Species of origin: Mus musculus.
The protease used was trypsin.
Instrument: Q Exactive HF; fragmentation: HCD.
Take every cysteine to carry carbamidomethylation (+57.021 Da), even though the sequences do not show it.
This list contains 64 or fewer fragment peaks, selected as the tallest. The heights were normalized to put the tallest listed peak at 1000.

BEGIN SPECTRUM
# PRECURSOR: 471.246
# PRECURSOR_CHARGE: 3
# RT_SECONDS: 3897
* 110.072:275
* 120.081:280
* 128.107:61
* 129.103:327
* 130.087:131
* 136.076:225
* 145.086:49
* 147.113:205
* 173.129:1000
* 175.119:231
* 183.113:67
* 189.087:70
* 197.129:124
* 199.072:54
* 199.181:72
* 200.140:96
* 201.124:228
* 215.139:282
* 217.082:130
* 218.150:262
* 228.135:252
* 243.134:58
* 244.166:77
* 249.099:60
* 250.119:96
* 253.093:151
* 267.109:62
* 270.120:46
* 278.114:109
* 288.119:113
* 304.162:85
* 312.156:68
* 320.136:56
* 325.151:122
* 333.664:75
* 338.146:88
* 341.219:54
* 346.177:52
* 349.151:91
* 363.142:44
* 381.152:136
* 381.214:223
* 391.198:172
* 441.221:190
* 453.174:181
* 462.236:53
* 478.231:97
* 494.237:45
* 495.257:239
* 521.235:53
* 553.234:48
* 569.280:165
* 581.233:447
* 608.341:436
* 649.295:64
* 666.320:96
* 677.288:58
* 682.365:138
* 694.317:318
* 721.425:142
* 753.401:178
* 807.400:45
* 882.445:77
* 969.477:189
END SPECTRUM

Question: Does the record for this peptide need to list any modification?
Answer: No modifications to list.

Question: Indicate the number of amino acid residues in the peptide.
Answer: It has 12 residues.

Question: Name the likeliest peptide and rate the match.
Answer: SLELSEALQHER (99%)

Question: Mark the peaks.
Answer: y1 175.119; y2 304.162; y3 441.221; y4 569.280; y5 682.365; y6 753.401; y7 882.445; y8 969.477; b2 201.124; b2-18 183.113; b3-18 312.156; a2 173.129; int SEA 288.119; immonium H 110.072